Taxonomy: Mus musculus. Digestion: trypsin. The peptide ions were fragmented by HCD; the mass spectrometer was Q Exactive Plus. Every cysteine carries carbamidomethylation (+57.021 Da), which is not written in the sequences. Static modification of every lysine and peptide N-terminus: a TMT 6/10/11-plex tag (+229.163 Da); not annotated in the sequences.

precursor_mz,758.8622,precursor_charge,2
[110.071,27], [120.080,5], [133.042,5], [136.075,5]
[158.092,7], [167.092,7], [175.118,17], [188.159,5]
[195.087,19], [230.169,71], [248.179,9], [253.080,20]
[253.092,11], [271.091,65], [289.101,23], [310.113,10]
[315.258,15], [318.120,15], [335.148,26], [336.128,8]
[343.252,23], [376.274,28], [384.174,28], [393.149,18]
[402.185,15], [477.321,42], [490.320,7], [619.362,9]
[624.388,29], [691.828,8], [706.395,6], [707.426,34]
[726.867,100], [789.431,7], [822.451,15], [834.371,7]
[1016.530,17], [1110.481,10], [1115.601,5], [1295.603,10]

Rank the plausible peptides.
1) LFESM[Oxidation]LSECR (high)

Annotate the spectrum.
120.080: immonium F
133.042: immonium C(cam)
158.092: y(1)-17
175.118: y(1)
230.169: tag ion
315.258: a(1)
318.120: y(2)-17
335.148: y(2)
343.252: b(1)
490.320: b(2)
619.362: b(3)
706.395: b(4)
726.867: parent-64^2
789.431: b(5)-64
834.371: y(7)-64
1110.481: y(9)-64